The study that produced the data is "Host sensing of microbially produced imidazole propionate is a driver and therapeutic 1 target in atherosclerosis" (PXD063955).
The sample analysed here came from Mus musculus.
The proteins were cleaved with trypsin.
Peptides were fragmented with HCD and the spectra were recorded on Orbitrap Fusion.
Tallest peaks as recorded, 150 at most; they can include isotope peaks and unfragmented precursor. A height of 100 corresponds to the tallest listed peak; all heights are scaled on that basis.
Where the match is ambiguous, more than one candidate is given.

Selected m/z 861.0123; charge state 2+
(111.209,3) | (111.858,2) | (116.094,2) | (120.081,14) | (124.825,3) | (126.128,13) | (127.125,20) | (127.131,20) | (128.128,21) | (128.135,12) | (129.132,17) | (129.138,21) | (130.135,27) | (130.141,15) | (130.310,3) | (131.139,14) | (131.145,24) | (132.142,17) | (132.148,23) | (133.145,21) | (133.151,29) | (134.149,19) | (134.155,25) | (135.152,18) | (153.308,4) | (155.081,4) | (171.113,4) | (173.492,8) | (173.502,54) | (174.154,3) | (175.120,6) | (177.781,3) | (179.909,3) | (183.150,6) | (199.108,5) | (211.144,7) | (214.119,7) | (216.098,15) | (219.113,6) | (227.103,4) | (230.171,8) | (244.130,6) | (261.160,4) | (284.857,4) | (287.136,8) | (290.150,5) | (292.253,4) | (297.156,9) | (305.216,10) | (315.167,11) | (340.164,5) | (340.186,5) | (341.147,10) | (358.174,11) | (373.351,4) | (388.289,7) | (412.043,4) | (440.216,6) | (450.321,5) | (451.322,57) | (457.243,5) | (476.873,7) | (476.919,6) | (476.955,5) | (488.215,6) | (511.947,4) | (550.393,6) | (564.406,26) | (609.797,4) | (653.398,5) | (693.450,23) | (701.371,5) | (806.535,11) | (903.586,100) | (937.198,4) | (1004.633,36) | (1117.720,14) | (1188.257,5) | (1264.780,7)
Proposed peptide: VNTAAFLTPLELK(+304.21) 0.99
Mods: a TMTpro tag on K13
Chemical formula: C74[13C]7H134N16[15N]2O22
Precursor error: +0.3 ppm
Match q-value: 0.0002
Source protein: CD2-associated protein (Cd2ap, Q9JLQ0)
Position in protein: 556-568
Organism: Mus musculus
Order taken from the database: V1-N2
Annotation: 903.586 -> y5, 451.322 -> y1, 1004.633 -> y6, 133.151 -> reporter ion, 130.135 -> reporter ion, 564.406 -> y2, 134.155 -> reporter ion, 131.145 -> reporter ion, 132.148 -> reporter ion, 693.450 -> y3, 133.145 -> reporter ion, 128.128 -> reporter ion, 129.138 -> reporter ion, 127.131 -> reporter ion, 127.125 -> reporter ion, 134.149 -> reporter ion, 135.152 -> reporter ion, 129.132 -> reporter ion, 132.142 -> reporter ion, 216.098 -> internal-NT, 130.141 -> reporter ion, 120.081 -> imm(F), 131.139 -> reporter ion, 1117.720 -> y7, 126.128 -> reporter ion, 128.135 -> reporter ion, 806.535 -> y4, 358.174 -> internal-NTAA, 315.167 -> b3, 305.216 -> tag ion, 297.156 -> b3-H2O, 287.136 -> internal-NTA, 214.119 -> b2, 211.144 -> internal-PL, 1264.780 -> y8, 183.150 -> internal-PL-CO, 244.130 -> internal-TAA, 219.113 -> internal-AF, 440.216 -> b5-NH3, 290.150 -> internal-AAF, 199.108 -> internal-TP, 457.243 -> b5, 340.186 -> internal-PLE, 261.160 -> internal-FL, 171.113 -> internal-TP-CO